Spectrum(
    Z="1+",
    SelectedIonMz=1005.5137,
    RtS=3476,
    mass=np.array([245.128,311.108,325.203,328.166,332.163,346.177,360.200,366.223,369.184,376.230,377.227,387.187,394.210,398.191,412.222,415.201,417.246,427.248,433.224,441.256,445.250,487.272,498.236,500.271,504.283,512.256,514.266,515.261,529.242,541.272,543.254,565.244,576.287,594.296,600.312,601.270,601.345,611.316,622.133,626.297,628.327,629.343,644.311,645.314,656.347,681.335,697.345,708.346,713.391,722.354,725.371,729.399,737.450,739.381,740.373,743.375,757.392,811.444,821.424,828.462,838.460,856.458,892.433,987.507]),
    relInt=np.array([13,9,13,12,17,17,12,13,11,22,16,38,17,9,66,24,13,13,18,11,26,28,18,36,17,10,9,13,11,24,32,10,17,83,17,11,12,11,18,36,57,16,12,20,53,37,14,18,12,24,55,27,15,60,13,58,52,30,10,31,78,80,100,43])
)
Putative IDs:
- IPNSPFTVM [almost certain, 99%]
Elemental formula: C46H72N10O13S | Error: +6.3 ppm | Share of listed intensity explained: 51% | Bonds covered: 6 of 8 | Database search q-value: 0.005 | Protein match: Filamin-B (FLNB, O75369) | Measured neutral mass: 1004.506 Da | Order not fixed by the main ion series: P2-N3, P5-F6
Ion assignments: 594.296 -> y5; 681.335 -> y6 +S; 892.433 -> y8 +PN; 412.222 -> b4; 656.347 -> b6 +PF; 757.392 -> b7 +T; 856.458 -> b8 +V; 332.163 -> y3-18; 576.287 -> y5-18; 394.210 -> b4-18; 739.381 -> b7-18; 740.373 -> b7-17; 838.460 -> b8-18; 729.399 -> a7; 828.462 -> a8; 987.507 -> p-18; 245.128 -> int(PF); 328.166 -> int(PFT-18); 346.177 -> int(PFT); 445.250 -> int(PFTV); 543.254 -> int(PNSPF); 644.311 -> int(PNSPFT)

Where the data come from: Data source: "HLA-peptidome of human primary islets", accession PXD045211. This sample is of Homo sapiens origin. Islets lysed by bead beating in IGEPAL buffer; HLA-I complexes immunoprecipitated with W6/32 beads, peptides acid-eluted, 5 kDa filtered, C18 cleaned; nanoElute Aurora C18 60 min gradient on timsTOF SCP, DDA-PASEF. Sample details: material: pancreatic islets; clinical group: non-diabetic donor; treatment: none (untreated); extract: HLA class I-bound peptides (W6/32 immunoprecipitation). Undigested sample; no protease applied. The measurements were made on timsTOF SCP.